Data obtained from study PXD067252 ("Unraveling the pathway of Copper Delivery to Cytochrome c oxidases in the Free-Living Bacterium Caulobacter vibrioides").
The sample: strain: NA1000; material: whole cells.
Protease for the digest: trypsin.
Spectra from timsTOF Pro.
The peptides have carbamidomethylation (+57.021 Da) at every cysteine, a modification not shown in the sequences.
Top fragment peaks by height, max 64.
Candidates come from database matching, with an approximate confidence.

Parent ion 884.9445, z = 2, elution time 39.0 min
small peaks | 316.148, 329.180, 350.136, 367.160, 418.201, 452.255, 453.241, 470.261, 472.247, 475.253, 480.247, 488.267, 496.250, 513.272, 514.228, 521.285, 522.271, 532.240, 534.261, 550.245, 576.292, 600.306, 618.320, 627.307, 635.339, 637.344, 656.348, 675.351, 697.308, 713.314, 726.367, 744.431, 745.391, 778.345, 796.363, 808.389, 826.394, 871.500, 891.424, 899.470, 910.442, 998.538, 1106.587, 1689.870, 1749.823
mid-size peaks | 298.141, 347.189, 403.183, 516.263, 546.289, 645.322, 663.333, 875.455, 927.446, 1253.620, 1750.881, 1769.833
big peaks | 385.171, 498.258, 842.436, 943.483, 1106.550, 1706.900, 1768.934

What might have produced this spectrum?
DSISLFYTPAQAQEAK
How sure: 99%
Competing matches: none

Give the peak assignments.
347.189 is y3 | 475.253 is y4 | 546.289 is y5 | 745.391 is y7 | 842.436 is y8 | 943.483 is y9 | 472.247 is y9++ | 1106.550 is y10 | 1253.620 is y11 | 627.307 is y11++ | 316.148 is b3 | 403.183 is b4 | 516.263 is b5 | 663.333 is b6 | 826.394 is b7 | 927.446 is b8 | 329.180 is y3-H2O | 656.348 is y6-H2O | 675.351 is y12-NH3++ | 298.141 is b3-H2O | 385.171 is b4-H2O | 498.258 is b5-H2O | 645.322 is b6-H2O | 808.389 is b7-H2O | 488.267 is a5 | 635.339 is a6 | 496.250 is internal PAQAQ

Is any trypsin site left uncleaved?
Missed sites: 0.

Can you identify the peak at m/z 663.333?
For m/z 663.333, the assignment is b6: the first 6 residues (DSISLF), charge 1+.